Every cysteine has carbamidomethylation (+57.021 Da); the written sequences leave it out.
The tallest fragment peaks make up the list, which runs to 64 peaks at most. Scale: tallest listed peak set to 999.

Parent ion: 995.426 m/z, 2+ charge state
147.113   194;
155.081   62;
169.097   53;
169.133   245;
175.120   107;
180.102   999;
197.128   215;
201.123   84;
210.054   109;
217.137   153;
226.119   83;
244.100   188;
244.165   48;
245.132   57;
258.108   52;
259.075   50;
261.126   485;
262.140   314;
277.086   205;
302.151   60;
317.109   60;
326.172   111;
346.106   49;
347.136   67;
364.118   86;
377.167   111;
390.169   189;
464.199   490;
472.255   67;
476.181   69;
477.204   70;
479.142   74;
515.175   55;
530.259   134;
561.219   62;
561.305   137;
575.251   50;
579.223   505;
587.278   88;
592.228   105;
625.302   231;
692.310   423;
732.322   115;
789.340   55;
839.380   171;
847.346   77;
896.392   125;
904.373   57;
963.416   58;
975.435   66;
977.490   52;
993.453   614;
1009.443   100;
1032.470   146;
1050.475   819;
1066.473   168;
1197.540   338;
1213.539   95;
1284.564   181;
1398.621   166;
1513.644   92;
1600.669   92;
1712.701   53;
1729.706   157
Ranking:
1. LM[Oxidation]ESDNSFGPGFLDSDDK [high, 99%]
PTMs: oxidation on M2 | Intensity explained: 66% | Backbone bonds with an ion: 16 of 17 | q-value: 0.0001 | Protein match: Transthyretin-like protein 2 (ttr-2, P34500) | Position in protein: 47-64 | Protein's organism: Caenorhabditis elegans | Observed mass: 1988.837 Da
Assignments:
m/z 1050.475: y10
m/z 993.453: y9
m/z 579.223: y5
m/z 464.199: y4
m/z 261.126: b2
m/z 692.310: y6
m/z 1197.540: y11
m/z 262.140: y2
m/z 197.128: b2-CH4SO
m/z 277.086: internal-M[Oxidation]E
m/z 147.113: y1
m/z 390.169: b3
m/z 1284.564: y12
m/z 839.380: y7
m/z 1398.621: y13
m/z 1729.706: y16
m/z 1032.470: y10-H2O
m/z 530.259: internal-PGFLD
m/z 896.392: y8
m/z 377.167: y3
m/z 326.172: b3-CH4SO
m/z 592.228: b5
m/z 1513.644: y14
m/z 1600.669: y15
m/z 364.118: internal-M[Oxidation]ES
m/z 479.142: internal-M[Oxidation]ESD
m/z 477.204: b4
m/z 975.435: y9-H2O
m/z 155.081: internal-GP
m/z 561.219: y5-H2O
m/z 317.109: internal-SDN
m/z 302.151: internal-FGP
m/z 1712.701: y16-NH3
m/z 259.075: internal-M[Oxidation]E-H2O
m/z 346.106: internal-M[Oxidation]ES-H2O

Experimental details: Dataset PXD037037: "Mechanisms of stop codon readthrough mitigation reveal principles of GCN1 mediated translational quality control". The study covers Caenorhabditis elegans and Homo sapiens. Digestion protease: trypsin. Recorded with HCD fragmentation (instrument: Q Exactive HF).